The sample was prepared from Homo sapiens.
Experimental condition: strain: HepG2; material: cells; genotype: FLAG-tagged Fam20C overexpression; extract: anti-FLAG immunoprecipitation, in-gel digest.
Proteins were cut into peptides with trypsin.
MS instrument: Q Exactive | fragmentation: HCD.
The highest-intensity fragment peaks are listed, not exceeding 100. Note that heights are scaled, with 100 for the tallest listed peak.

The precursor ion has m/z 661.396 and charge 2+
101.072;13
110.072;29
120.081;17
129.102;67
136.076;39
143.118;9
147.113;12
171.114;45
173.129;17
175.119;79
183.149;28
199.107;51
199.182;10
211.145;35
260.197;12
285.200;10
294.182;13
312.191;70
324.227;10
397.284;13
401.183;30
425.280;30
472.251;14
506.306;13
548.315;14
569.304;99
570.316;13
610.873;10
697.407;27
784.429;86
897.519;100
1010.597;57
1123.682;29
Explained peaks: 171.114 a2, 175.119 y1, 183.149 int PI-CO, 199.107 b2, 211.145 int PI, 294.182 b3-H2O, 312.191 b3, 324.227 int PII, 397.284 a4, 425.280 b4, 472.251 y4, 569.304 y5, 610.873 y11++, 784.429 y7, 897.519 y8, 1010.597 y9, 1123.682 y10
Rank 1: TPIILSKPPAER
Est. probability: 99%
Calculated mass: 1320.7765 Da
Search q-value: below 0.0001
Protein: Nonsense-mediated mRNA decay factor SMG9 (SMG9, Q9H0W8)
Location: 64-75
Species: Homo sapiens
Precursor neutral mass: 1320.777 Da